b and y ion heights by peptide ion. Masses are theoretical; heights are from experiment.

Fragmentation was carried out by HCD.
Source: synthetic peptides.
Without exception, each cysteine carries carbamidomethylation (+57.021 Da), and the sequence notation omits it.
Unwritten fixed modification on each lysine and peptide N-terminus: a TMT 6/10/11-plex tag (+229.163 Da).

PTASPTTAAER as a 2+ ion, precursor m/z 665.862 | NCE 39
175.119 100 y1
428.271 19 b2
499.308 26 b3
586.340 44 b4
648.331 11 y6
745.384 25 y7
784.440 12 b6
832.416 21 y8
885.488 18 b7
903.453 20 y9
956.525 13 b8
1004.501 17 y10
1027.562 14 b9
1156.605 30 b10

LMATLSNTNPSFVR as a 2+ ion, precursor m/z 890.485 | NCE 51
175.119 58 y1
274.187 8 y2
343.254 100 b1
421.256 6 y3
474.295 66 b2
508.288 2 y4
545.332 50 b3
605.341 9 y5
646.380 42 b4
719.383 2 y6
759.464 11 b5
820.431 1 y7
846.496 7 b6
960.539 2 b7

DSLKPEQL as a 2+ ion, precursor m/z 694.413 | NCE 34
132.102 2 y1
260.160 9 y2
345.197 67 b1
389.203 2 y3
432.229 26 b2
451.789 100 b4++
486.256 23 y4
500.316 7 b5++
545.313 27 b3
564.837 88 b6++
628.866 61 b7++
843.514 16 y5
902.571 19 b4
956.598 4 y6
1043.630 20 y7
1128.667 3 b6

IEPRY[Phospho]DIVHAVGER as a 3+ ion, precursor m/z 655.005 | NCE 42
175.119 99 y1
304.162 5 y2
334.677 29 y6++
343.254 44 b1
361.183 25 y3
363.229 13 b4++
384.212 2 y7++
460.251 29 y4
472.297 100 b2
484.744 4 b5++
531.289 63 y5
542.257 89 b6++
569.350 5 b3
598.799 27 b7++
648.334 46 b8++
668.347 55 y6
716.863 22 b9++
746.359 48 y12++
752.382 7 b10++
767.416 22 y7
830.427 3 b12++
880.500 33 y8
894.948 5 b13++
995.527 6 y9
1083.507 7 b6
1196.591 4 b7
1238.557 4 y10
1295.660 7 b8

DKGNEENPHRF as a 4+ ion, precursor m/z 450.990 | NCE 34
166.086 1 y1
230.127 9 y3++
278.653 72 y4++
322.187 16 y2
335.675 2 y5++
345.197 7 b1
351.731 12 b2++
380.242 24 b3++
437.263 100 b4++
459.246 47 y3
501.785 96 b5++
556.299 76 y4
566.306 72 b6++
623.327 39 b7++
670.342 13 y5
799.385 2 y6

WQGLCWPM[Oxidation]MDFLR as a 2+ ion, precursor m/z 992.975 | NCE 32
175.119 33 y1
416.250 56 b1
435.271 89 y3
544.308 44 b2
601.330 22 b3
714.414 44 b4
874.444 78 b5
925.427 33 y7
1060.524 100 b6
1111.506 11 y8
1271.537 11 y9
1441.642 22 y11
1550.679 22 b10
1569.701 22 y12

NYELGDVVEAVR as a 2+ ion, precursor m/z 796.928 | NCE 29
175.119 44 y1
274.187 2 y2
344.213 37 b1
345.224 49 y3
474.267 2 y4
507.276 19 b2
573.336 6 y5
625.325 2 y11++
636.319 45 b3
672.404 100 y6
749.403 23 b4
806.425 3 b5
844.452 24 y8
921.452 93 b6
957.536 31 y9
1020.520 24 b7
1086.579 19 y10
1119.588 20 b8
1248.631 28 b9
1249.642 35 y11
1319.668 16 b10
1418.736 18 b11

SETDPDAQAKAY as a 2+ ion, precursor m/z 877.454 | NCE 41
317.202 18 b1
446.245 25 b2
547.292 12 b3
610.376 15 y3
662.319 100 b4
681.413 16 y4
751.399 5 b10++
759.372 1 b5
786.917 1 b11++
809.472 4 y5
874.399 28 b6
880.509 14 y6
945.436 7 b7
995.536 2 y7
1073.495 9 b8
1092.589 21 y8
1144.532 4 b9
1207.616 1 y9
1308.663 1 y10

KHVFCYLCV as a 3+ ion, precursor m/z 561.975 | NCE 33
118.086 8 y1
278.117 35 y2
362.747 7 b2++
391.201 1 y3
412.281 15 b3++
485.816 21 b4++
565.831 74 b5++
587.428 2 b1
647.363 100 b6++
703.905 44 b7++
783.920 3 b8++
823.555 1 b3

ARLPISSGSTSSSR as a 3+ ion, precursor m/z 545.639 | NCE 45
175.119 100 y1
229.158 68 b2++
262.151 11 y2
285.700 5 b3++
301.207 16 b1
334.226 17 b4++
349.183 9 y3
390.768 8 b5++
434.284 4 b6++
436.215 21 y4
457.308 11 b2
477.800 8 b7++
506.311 19 b8++
537.263 12 y5
549.827 24 b9++
600.351 11 b10++
624.295 12 y6
643.867 5 b11++
681.316 23 y7
730.899 5 b13++
768.348 24 y8
855.380 47 y9
968.464 7 y10
1065.517 16 y11
1178.601 7 y12

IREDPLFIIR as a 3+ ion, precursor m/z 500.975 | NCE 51
175.119 86 y1
250.181 64 b2++
288.203 16 y2
314.703 20 b3++
343.254 44 b1
372.216 100 b4++
401.287 13 y3
420.742 14 b5++
477.285 5 b6++
499.355 4 b2
548.355 17 y4
628.398 5 b3
661.440 7 y5
743.425 15 b4
758.492 24 y6
840.478 2 b5
953.562 2 b6

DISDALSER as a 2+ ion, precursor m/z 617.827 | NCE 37
175.119 52 y1
304.162 5 y2
345.197 37 b1
391.194 5 y3
458.281 11 b2
504.278 4 y4
545.313 9 b3
575.315 88 y5
660.340 100 b4
690.342 6 y6
731.377 75 b5
777.374 19 y7
844.461 29 b6
890.458 51 y8
931.493 15 b7
1060.536 17 b8